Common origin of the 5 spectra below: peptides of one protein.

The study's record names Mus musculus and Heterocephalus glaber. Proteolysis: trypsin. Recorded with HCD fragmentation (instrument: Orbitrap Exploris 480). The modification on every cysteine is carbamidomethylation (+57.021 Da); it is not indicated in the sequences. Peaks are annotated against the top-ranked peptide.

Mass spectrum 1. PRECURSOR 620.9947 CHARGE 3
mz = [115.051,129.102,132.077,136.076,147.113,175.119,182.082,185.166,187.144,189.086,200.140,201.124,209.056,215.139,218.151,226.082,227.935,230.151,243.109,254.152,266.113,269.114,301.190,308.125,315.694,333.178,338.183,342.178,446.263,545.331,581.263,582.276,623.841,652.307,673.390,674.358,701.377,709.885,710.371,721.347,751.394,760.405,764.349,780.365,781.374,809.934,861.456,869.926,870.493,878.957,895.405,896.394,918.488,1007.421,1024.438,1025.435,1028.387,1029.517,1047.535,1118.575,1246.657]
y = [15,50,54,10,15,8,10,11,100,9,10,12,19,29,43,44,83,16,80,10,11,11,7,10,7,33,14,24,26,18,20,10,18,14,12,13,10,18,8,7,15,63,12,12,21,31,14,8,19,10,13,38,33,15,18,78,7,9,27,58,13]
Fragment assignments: y1 +K = 147.113; y2 +A = 218.151; y3 +D = 333.178; y4 +I = 446.263; y5 +V = 545.331; y6 +Q = 673.390; y9 +GST = 918.488; y10 +E = 1047.535; y11 +A = 1118.575; y12 +K = 1246.657; y12²⁺ = 623.841; y13²⁺ +T = 674.358; y14²⁺ +A = 709.885; y15²⁺ +T = 760.405; y16²⁺ +V = 809.934; b2 +NQ = 243.109; b3 +V = 342.178; y1-H2O = 129.102; y2-H2O = 200.140; y2-NH3 = 201.124; y10-H2O = 1029.517; y15-H2O²⁺ = 751.394; b2-NH3 = 226.082; internal ST = 189.086; internal TK = 230.151; internal ATK = 301.190
Best candidate: NQVTATKAEGSTQVIDAK
Est. probability: 0.99
Runners-up: none

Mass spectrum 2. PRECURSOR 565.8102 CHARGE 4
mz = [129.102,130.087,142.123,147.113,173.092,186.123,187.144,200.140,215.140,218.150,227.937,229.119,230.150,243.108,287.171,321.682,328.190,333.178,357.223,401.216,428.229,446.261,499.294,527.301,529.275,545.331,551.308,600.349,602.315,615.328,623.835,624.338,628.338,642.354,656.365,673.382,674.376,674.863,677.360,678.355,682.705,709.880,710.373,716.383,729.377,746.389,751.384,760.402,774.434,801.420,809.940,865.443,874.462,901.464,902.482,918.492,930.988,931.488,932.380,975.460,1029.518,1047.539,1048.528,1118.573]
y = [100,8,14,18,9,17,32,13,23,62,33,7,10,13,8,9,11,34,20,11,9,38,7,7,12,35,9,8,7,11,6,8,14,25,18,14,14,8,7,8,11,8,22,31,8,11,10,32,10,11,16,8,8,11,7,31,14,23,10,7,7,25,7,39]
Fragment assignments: y1 +K = 147.113; y2 +A = 218.150; y3 +D = 333.178; y4 +I = 446.261; y5 +V = 545.331; y6 +Q = 673.382; y7 +T = 774.434; y9 +GS = 918.492; y10 +E = 1047.539; y11 +A = 1118.573; y12²⁺ +K = 623.835; y14²⁺ +AT = 709.880; y15²⁺ +T = 760.402; y16²⁺ +V = 809.940; y18²⁺ +NQ = 930.988; y20³⁺ +GK = 682.705; y21³⁺ +T = 716.383; b2 +IT = 215.140; b6 = 642.354; b6²⁺ = 321.682; y1-H2O = 129.102; y1-NH3 = 130.087; y2-H2O = 200.140; y6-NH3 = 656.365; y6-H2O²⁺ = 328.190; y9-NH3 = 901.464; y10-H2O = 1029.518; y12-NH3²⁺ = 615.328; y16-NH3²⁺ = 801.420; a2 = 187.144; internal TA = 173.092; internal GK = 186.123; internal ID = 229.119; internal TK = 230.150; internal NQ = 243.108; internal TGK = 287.171; internal TGKN = 401.216; internal GKNQ = 428.229; y12²⁺ iso1 = 624.338; y18²⁺ iso1 = 931.488
Best candidate: ITGKNQVTATKAEGSTQVIDAK
Est. probability: 0.99
Runners-up: none

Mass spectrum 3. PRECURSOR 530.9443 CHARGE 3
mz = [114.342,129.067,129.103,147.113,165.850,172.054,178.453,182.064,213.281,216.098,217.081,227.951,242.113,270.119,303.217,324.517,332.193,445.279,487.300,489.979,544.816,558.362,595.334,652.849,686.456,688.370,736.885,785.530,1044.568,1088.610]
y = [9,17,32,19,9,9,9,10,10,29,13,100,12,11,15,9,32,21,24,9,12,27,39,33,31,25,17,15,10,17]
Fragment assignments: y1 +K = 147.113; y3 +GQ = 332.193; y4 +I = 445.279; y5 +I = 558.362; y6 +K = 686.456; y7 +V = 785.530; y9²⁺ +GM = 487.300; y10 +D = 1088.610; y10²⁺ = 544.816; y11²⁺ +T = 595.334; y12²⁺ +D = 652.849; y13²⁺ +A = 688.370; b2 +TN = 216.098; y1-H2O = 129.103; internal DT = 217.081
Best candidate: TNADTDGMVKIIGQK
Est. probability: 0.99
Runners-up: none

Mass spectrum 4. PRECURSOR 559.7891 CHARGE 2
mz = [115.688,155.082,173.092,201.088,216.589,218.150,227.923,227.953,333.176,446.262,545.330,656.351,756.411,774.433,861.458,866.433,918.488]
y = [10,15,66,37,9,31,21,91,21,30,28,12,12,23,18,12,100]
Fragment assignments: y2 +AK = 218.150; y3 +D = 333.176; y4 +I = 446.262; y5 +V = 545.330; y7 +TQ = 774.433; y8 +S = 861.458; y9 +G = 918.488; b2 +AE = 201.088; a2 = 173.092
Best candidate: AEGSTQVIDAK
Est. probability: 0.99
Runners-up: none

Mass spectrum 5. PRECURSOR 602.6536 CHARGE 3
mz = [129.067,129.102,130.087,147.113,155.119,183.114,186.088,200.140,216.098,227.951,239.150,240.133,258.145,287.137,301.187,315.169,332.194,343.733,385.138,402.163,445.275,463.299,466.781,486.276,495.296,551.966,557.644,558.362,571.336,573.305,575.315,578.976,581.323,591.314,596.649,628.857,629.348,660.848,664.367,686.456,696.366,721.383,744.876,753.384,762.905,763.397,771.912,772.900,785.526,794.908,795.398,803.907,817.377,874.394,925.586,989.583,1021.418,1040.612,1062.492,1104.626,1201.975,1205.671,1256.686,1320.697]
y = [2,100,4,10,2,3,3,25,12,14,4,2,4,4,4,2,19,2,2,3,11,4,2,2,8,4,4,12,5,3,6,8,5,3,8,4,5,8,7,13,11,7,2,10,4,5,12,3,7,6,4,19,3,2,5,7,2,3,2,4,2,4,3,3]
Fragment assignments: y1 +K = 147.113; y3 +GQ = 332.194; y4 +I = 445.275; y5 +I = 558.362; y6 +K = 686.456; y6²⁺ = 343.733; y7 +V = 785.526; y8²⁺ +M[Oxidation] = 466.781; y9 +G = 989.583; y9²⁺ = 495.296; y10 +D = 1104.626; y11 +T = 1205.671; y12 +D = 1320.697; y12²⁺ = 660.848; y13²⁺ +A = 696.366; y14²⁺ +N = 753.384; y15²⁺ +T = 803.907; y16³⁺ +K = 578.976; b2 +AK = 200.140; b3 +T = 301.187; b5 +NA = 486.276; b8 +DTD = 817.377; b9 +G = 874.394; b10 +M[Oxidation] = 1021.418; y1-H2O = 129.102; y1-NH3 = 130.087; y2-NH3 = 258.145; y3-NH3 = 315.169; y9-CH4SO = 925.586; y9-CH4SO²⁺ = 463.299; y10-CH4SO = 1040.612; y12-CH4SO = 1256.686; y13-CH4SO²⁺ = 664.367; y14-CH4SO²⁺ = 721.383; y14-NH3²⁺ = 744.876; y15-CH4SO²⁺ = 771.912; y15-H2O²⁺ = 794.908; y15-NH3²⁺ = 795.398; b2-NH3 = 183.114; p-CH4SO³⁺ = 581.323; p-H2O³⁺ = 596.649; internal NA = 186.088; internal TN = 216.098; internal TNA = 287.137; internal TNAD = 402.163
Best candidate: AKTNADTDGM[Oxidation]VKIIGQK
Est. probability: 0.99
Runners-up: none

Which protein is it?
Dihydrolipoyl dehydrogenase (DLD, G5C2C6, Heterocephalus glaber).

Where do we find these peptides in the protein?
ITGKNQVTATKAEGSTQVIDAK (156-177), NQVTATKAEGSTQVIDAK (160-177), AEGSTQVIDAK (167-177), AKTNADTDGMVKIIGQK (429-445), TNADTDGMVKIIGQK (431-445).

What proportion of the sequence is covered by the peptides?
Coverage 8% (39/509 residues).